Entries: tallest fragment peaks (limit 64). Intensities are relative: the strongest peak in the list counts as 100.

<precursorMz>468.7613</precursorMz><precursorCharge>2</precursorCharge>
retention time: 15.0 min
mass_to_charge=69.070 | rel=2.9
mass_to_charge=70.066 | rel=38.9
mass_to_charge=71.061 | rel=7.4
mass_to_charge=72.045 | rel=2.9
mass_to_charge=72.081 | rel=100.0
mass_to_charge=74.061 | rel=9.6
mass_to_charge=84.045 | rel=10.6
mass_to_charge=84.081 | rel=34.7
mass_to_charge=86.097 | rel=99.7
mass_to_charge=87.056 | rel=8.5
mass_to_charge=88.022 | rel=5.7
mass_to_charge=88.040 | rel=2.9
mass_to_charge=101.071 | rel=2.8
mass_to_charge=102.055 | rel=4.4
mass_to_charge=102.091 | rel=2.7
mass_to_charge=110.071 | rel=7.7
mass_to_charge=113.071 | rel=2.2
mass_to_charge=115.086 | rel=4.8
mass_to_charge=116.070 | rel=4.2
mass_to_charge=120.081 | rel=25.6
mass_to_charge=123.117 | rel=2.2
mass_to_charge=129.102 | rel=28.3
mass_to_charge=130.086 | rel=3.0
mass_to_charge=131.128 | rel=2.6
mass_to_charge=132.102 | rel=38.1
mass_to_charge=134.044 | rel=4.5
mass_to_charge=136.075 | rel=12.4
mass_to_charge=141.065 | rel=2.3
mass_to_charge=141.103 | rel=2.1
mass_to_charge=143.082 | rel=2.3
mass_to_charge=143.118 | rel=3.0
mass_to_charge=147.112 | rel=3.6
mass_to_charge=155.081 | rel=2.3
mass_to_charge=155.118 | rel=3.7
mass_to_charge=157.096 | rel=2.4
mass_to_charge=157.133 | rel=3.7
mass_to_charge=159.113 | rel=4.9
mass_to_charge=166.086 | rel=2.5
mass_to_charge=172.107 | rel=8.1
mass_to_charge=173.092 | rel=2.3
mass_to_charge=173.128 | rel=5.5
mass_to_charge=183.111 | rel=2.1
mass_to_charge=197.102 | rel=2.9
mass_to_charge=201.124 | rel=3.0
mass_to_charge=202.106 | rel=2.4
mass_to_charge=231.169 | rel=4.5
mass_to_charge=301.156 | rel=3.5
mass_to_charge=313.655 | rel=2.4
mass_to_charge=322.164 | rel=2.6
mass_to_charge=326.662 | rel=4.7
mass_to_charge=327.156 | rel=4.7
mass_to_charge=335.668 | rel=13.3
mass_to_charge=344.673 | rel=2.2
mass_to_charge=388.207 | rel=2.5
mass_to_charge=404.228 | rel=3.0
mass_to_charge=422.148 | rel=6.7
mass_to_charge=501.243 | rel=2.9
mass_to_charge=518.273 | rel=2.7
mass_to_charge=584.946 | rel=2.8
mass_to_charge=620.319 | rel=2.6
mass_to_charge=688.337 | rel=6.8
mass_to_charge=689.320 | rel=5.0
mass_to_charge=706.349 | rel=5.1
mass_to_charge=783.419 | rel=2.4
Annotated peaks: 72.081 imm(V) | 74.061 imm(T) | 84.081 imm(K-NH3) | 86.097 imm(L/I) | 87.056 imm(N) | 120.081 imm(F) | 132.102 y1 | 183.111 b2-NH3 | 231.169 y2 | 301.156 b6-H2O++ | 344.673 b7-H2O++ | 404.228 b4 | 501.243 b5-NH3 | 518.273 b5 | 688.337 b7-H2O | 689.320 b7-NH3 | 706.349 b7
Peptide call: KAFGNTSVL
Assignment confidence: highly likely, 95%
Mass error: +0.4 ppm | Intensity explained: 58% | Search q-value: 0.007 | Neutral mass: 935.508 Da

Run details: Species: Homo sapiens. Tissue pulverised and lysed; HLA class I complexes immunopurified with W6/32 antibody on Protein G; peptides eluted in 10% acetic acid; offline RP-HPLC into 11 pooled fractions; nano LC-MS/MS on Q Exactive, label-free. No enzymatic digestion preceded the measurement of these peptides. The measurements were made on Q Exactive HF.